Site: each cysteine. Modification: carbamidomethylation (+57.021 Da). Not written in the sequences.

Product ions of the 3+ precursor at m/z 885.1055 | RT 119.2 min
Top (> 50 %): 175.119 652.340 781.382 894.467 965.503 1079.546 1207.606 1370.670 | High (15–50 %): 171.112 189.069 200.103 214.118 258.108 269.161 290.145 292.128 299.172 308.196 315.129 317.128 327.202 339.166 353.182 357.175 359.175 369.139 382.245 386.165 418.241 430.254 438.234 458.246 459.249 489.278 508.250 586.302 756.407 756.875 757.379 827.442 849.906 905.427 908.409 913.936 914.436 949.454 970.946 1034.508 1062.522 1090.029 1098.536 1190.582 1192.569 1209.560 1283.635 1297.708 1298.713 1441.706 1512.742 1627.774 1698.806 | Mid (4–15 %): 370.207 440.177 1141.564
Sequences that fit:
1. LGVGMQGLAQADAAYQNALEYAKDR [99%]
Monoisotopic mass: 2652.2966 Da
Precursor mass error: -0.7 ppm
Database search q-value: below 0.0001
Protein match: 3-methylmercaptopropionyl-CoA dehydrogenase (SPO2915, Q5LPD3)
Position in protein: 295-319
Precursor neutral mass: 2652.295 Da
Order not fixed by the main ion series: L1-G2, G7-L8
Peak assignments: 1079.546 y9, 1370.670 y11, 1207.606 y10, 652.340 y5, 781.382 y6, 894.467 y7, 175.119 y1, 965.503 y8, 1441.706 y12, 1034.508 y19^2, 949.454 y17^2, 489.278 y4, 200.103 int(AQ), 1190.582 y10-NH3, 171.112 b2, 1512.742 y13, 1698.806 y15, 1627.774 y14, 290.145 y2, 1090.029 y20-NH3^2, 418.241 y3, 258.108 int(ADA), 327.202 b4, 386.165 int(AQAD), 1192.569 y22^2, 299.172 int(QGL), 292.128 int(YQ), 214.118 int(GVG), 317.128 int(GMQ), 849.906 y15^2, 905.427 y16-NH3^2, 757.379 y13^2+i, 756.875 y13^2, 914.436 y16^2+i, 1062.522 y9-NH3, 1098.536 y20^2, 315.129 int(QAD), 1283.635 b14, 189.069 int(GM), 586.302 b6, 827.442 b9, 756.407 b8, 913.936 y16^2, 458.246 b5, 370.207 int(QGLA), 1141.564 b12

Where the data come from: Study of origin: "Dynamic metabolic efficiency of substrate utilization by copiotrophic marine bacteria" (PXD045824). The study's record names Alteromonas macleodii and Ruegeria pomeroyi DSS-3. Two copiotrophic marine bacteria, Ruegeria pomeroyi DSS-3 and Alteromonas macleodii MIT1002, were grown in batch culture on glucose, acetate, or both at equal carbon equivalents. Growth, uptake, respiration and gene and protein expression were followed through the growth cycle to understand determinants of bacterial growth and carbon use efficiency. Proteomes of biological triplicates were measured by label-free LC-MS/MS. Sample conditions: strain: DSS-3; material: cells; medium: glucose + acetate. Proteins were cut into peptides with trypsin. Measurements were performed with Orbitrap Fusion as the instrument.